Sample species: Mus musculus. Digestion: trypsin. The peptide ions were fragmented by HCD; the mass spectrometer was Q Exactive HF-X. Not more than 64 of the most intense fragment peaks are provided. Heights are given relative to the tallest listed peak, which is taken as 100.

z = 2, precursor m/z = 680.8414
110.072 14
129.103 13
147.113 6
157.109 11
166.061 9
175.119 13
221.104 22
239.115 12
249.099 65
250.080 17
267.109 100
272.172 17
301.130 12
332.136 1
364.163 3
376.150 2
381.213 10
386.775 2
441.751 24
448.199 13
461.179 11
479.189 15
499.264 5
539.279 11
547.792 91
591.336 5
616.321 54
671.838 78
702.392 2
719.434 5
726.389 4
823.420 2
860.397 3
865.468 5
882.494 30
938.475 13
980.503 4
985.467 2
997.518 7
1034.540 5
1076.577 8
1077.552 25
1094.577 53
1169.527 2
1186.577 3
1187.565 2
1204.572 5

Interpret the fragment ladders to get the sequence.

The 2+ precursor at m/z 680.8414 corresponds to a neutral mass of 1359.668 Da.

Reading from the C-terminal end, the y series starts at water plus a proton (19.018):
y1 175.119: +156.101 = R
y2 272.172: +97.053 = P
y4 591.336: +319.164 = tentatively R + Y, order unknown
y5 719.434: +128.098 = K
y6 882.494: +163.060 = Y
y7 997.518: +115.024 = D
y8 1094.577: +97.059 = P
Between the last y ion and the whole peptide (MH+): 266.10 = tentatively E + H, order unknown

b series, N-terminal residue first, counted from a proton (1.007):
b2 267.109: +266.102 = tentatively E + H, order unknown
b3 364.163: +97.054 = P
b4 479.189: +115.026 = D
b ion 1186.577: +707.388 = an unresolved gap
From the last b ion to the whole peptide (MH+, less water): 156.09 = R

These steps get as far as (266.102 Da)PDYK(319.164 Da)PR, leaving the gaps open.

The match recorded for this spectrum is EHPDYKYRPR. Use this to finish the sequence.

EH weighs 266.102, for the gap of 266.102.
YR weighs 319.164, for the gap of 319.164.
Its calculated mass is 1359.668 Da, and the precursor gives 1359.668.

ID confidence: firm, 99%
Labelled peaks:
| m/z | ion |
|---|---|
| 175.119 | y1 |
| 272.172 | y2 |
| 591.336 | y4 |
| 719.434 | y5 |
| 882.494 | y6 |
| 441.751 | y6²⁺ |
| 997.518 | y7 |
| 499.264 | y7²⁺ |
| 1094.577 | y8 |
| 547.792 | y8²⁺ |
| 616.321 | y9²⁺ |
| 267.109 | b2 |
| 364.163 | b3 |
| 479.189 | b4 |
| 1186.577 | b9 |
| 157.109 | y1-H2O |
| 865.468 | y6-NH3 |
| 980.503 | y7-NH3 |
| 1077.552 | y8-NH3 |
| 539.279 | y8-NH3²⁺ |
| 249.099 | b2-H2O |
| 461.179 | b4-H2O |
| 239.115 | a2 |
| 671.838 | precursor-H2O²⁺ |
| 376.150 | int. PDY |
| 110.072 | immonium H |